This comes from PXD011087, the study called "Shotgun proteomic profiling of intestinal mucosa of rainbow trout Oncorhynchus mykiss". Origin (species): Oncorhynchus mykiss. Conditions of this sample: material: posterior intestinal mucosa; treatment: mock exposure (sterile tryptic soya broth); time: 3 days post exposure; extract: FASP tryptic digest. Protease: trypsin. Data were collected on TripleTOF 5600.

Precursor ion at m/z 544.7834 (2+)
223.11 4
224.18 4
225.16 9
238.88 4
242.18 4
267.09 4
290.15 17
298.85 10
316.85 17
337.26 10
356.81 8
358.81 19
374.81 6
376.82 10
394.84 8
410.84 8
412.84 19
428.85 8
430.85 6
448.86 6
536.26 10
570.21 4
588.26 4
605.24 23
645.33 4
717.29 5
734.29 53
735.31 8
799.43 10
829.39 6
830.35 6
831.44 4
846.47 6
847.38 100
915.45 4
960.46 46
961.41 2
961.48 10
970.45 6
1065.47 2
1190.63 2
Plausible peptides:
* KLLEGEEDR, almost certain, 99%
Modified residues: none
Calculated mass: 1087.5510 Da
Precursor mass error: +1.2 ppm
Explained intensity: 57%
Backbone bonds with an ion: 5 of 8
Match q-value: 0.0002
Precursor neutral mass: 1087.552 Da
Peak assignments: 290.15 = y2+, 605.24 = y5+, 734.29 = y6+, 847.38 = y7+, 960.46 = y8+, 799.43 = b7+, 830.35 = y7-NH3+, 224.18 = b2-H2O+, 225.16 = b2-NH3+, 337.26 = b3-H2O+, 536.26 = precursor-NH3++